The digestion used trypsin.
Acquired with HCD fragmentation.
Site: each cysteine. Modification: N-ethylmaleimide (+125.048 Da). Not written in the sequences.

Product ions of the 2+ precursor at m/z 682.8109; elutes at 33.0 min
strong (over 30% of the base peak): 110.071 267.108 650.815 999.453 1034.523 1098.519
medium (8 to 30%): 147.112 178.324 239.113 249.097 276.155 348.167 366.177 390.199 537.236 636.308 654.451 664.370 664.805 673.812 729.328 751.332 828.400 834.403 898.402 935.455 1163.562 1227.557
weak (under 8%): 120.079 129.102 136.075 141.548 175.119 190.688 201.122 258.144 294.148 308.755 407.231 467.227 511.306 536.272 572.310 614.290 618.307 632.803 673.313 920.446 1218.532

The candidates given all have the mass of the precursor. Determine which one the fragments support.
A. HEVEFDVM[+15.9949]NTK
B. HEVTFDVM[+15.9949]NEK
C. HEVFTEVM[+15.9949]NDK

The peptide is HEVTFDVM[+15.9949]NEK (B). Matches among the b and y ions: 8 for A, 17 for B and 9 for C.

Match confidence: 0.99
Peak identities: y1 147.112, y2 276.155, y3 390.199, y4 537.236, y5 636.308, y6 751.332, y7 898.402, y8 999.453, y9 1098.519, y10 1227.557, b2 267.108, b3 366.177, b4 467.227, b5 614.290, b6 729.328, b7 828.400, b10 1218.532, y1-H2O 129.102, y2-H2O 258.144, y5-CH4SO 572.310, y7-CH4SO 834.403, y8-CH4SO 935.455, y9-CH4SO 1034.523, y10-CH4SO 1163.562, b2-H2O 249.097, b3-H2O 348.167, a2 239.113, p-CH4SO++ 650.815, p-H2O++ 673.812, internal VT 201.122, H immonium 110.071, F immonium 120.079